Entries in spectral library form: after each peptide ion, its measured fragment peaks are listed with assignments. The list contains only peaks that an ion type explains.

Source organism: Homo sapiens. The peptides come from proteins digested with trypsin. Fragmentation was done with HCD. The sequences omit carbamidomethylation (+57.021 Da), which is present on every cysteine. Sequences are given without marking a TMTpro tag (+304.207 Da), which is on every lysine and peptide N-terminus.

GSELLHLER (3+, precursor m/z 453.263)
1. (110.071;1.00) (imm H)
2. (112.087;0.08) (imm R-NH3)
3. (175.119;0.50) (y1)
4. (277.656;0.33) (y4++)
5. (304.160;0.10) (y2)
6. (305.216;0.28) (tag ion)
7. (362.238;0.57) (b1)
8. (417.245;0.44) (y3)
9. (421.274;0.14) (a2)
10. (431.259;0.13) (b2-H2O)
11. (449.271;0.63) (b2)
12. (537.278;0.07) (y4-NH3)
13. (550.316;0.16) (a3)
14. (554.303;0.56) (y4)
15. (578.311;0.83) (b3)
16. (663.400;0.08) (a4)
17. (667.385;0.24) (y5)
18. (691.395;0.39) (b4)
19. (804.477;0.10) (b5)
20. (805.483;0.11) (b5 iso1)
Reliability: high

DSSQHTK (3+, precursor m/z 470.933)
1. (110.071;1.00) (imm H)
2. (221.103;0.04) (int HT-H2O)
3. (239.112;0.05) (int HT)
4. (305.215;0.08) (tag ion)
5. (336.211;0.11) (y3-H2O++)
6. (345.217;0.06) (y3++)
7. (420.242;0.12) (b1)
8. (421.210;0.03) (b5-H2O++)
9. (430.215;0.05) (b5++)
10. (451.320;0.36) (y1)
11. (464.932;0.06) (prec-H2O+++)
12. (507.272;0.12) (b2)
13. (552.367;0.35) (y2)
14. (566.312;0.06) (a3)
15. (576.296;0.08) (b3-H2O)
16. (594.305;0.23) (b3)
17. (671.413;0.04) (y3-H2O)
18. (689.426;0.10) (y3)
19. (694.365;0.15) (a4)
20. (704.357;0.04) (b4-H2O)
21. (722.362;0.34) (b4)
Reliability: high

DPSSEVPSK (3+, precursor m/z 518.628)
1. (157.097;0.09) (int PS-CO)
2. (167.082;0.01) (int PS-H2O)
3. (185.092;0.06) (int PS)
4. (189.088;0.02) (int SE-CO)
5. (199.071;0.10) (int SE-H2O)
6. (201.123;0.02) (int EV-CO)
7. (217.082;0.07) (int SE)
8. (229.118;0.01) (int EV)
9. (269.681;0.01) (y2++)
10. (305.215;0.13) (tag ion)
11. (318.207;0.43) (y3++)
12. (392.249;0.02) (a1)
13. (420.242;0.85) (b1)
14. (451.321;0.38) (y1)
15. (520.343;0.04) (y2-H2O)
16. (538.353;0.74) (y2)
17. (576.333;0.03) (a3)
18. (586.316;0.11) (b3-H2O)
19. (604.326;0.23) (b3)
20. (617.391;0.05) (y3-H2O)
21. (635.405;1.00) (y3)
22. (663.361;0.05) (a4)
23. (673.347;0.42) (b4-H2O)
24. (691.358;0.30) (b4)
25. (734.472;0.02) (y4)
26. (792.406;0.23) (a5)
27. (802.390;0.14) (b5-H2O)
28. (820.401;0.86) (b5)
29. (891.474;0.04) (a6)
30. (919.471;0.06) (b6)
Reliability: high